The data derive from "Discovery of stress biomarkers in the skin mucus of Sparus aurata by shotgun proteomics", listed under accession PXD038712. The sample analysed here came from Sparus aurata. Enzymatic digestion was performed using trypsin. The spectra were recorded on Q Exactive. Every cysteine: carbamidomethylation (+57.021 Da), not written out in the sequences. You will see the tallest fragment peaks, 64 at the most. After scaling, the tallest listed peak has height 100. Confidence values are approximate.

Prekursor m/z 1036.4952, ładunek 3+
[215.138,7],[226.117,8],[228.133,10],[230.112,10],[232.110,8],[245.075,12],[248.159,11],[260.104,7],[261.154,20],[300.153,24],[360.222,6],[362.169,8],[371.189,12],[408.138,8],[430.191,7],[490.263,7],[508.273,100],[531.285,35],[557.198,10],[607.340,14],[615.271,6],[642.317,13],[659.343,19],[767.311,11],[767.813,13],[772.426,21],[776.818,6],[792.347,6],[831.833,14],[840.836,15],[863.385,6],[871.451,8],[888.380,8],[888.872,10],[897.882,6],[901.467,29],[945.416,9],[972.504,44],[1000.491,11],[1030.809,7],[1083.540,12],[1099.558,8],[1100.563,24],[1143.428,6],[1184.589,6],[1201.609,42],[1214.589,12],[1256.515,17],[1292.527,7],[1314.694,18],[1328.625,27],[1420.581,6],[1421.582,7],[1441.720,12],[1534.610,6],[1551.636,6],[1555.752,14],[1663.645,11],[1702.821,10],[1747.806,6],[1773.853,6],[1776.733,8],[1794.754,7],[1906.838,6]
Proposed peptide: QMENADAERDIYDELLTQAEIQGNVNK [high]
Formula: C129H207N37O50S
Theoretical neutral mass: 3106.4513 Da
Mass error: +4.0 ppm
Bond coverage: 13 of 26
Protein's organism: Sparus aurata
Neutral mass: 3106.464 Da
Identified fragments: 261.154 y(2), 360.222 y(3), 531.285 y(5), 659.343 y(6), 772.426 y(7), 901.467 y(8), 972.504 y(9), 1100.563 y(10), 1201.609 y(11), 1314.694 y(12), 260.104 b(2), 1551.636 b(13), 840.836 b(14)++, 1906.838 b(16), 642.317 y(6)-NH3, 1083.540 y(10)-NH3, 1184.589 y(11)-NH3, 557.198 b(5)-NH3, 1143.428 b(10)-NH3, 1256.515 b(11)-NH3, 1534.610 b(13)-NH3, 767.311 b(13)-H2O++, 1663.645 b(14)-NH3, 831.833 b(14)-H2O++, 1776.733 b(15)-NH3, 888.380 b(15)-H2O++, 888.872 b(15)-NH3++, 945.416 b(16)-NH3++, 232.110 a(2), 1030.809 p-NH3+++, 215.138 internal LT, 230.112 internal TQ, 245.075 internal DE, 371.189 internal EIQ, 408.138 internal YDE, 430.191 internal TQAE, 767.813 b(13)-H2O++ M+1